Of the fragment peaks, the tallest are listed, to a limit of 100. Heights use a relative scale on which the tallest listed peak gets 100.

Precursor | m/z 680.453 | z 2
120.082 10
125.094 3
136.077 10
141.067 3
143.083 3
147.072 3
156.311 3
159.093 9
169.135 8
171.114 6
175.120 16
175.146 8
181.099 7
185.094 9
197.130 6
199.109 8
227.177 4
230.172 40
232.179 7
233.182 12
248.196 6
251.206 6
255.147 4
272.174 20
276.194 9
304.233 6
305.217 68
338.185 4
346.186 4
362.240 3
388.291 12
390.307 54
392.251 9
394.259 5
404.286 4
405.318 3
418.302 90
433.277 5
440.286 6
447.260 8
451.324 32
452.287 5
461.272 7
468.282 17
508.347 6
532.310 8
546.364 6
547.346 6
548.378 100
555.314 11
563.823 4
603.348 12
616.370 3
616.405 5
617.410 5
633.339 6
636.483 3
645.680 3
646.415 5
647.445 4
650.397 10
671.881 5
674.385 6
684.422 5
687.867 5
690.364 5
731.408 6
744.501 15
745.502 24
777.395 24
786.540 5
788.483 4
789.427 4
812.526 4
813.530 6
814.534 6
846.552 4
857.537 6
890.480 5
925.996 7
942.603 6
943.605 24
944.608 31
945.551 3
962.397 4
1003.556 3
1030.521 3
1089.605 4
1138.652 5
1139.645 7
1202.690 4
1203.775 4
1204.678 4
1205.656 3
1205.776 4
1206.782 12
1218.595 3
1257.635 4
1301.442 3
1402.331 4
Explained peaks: 451.32 = y1 +K(tmtpro), 548.38 = y2 +P, 647.45 = y3 +V, 744.50 = y4 +P, 942.60 = y6 +PT, 418.30 = b1 +(tmtpro)-I, 616.41 = b3 +PT, 812.53 = b5 +PV, 390.31 = a1, 305.22 = intact tag
Candidate: (tmtpro)-IPTPVPK(tmtpro) (fairly confident, 90%)
Formula: C52[13C]14H112N10[15N]4O15
Monoisotopic mass: 1358.8783 Da
Intensity explained: 36%
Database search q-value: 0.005
Source protein: Sine oculis-binding protein homolog (Sobp, Q0P5V2)
Location: 345-351
Protein's organism: Mus musculus
Residues whose order the peaks leave open: P2-T3

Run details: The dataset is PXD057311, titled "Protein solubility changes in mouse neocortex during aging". Derived from Mus musculus. Enzyme: trypsin. Acquisition: HCD on Orbitrap Exploris 480.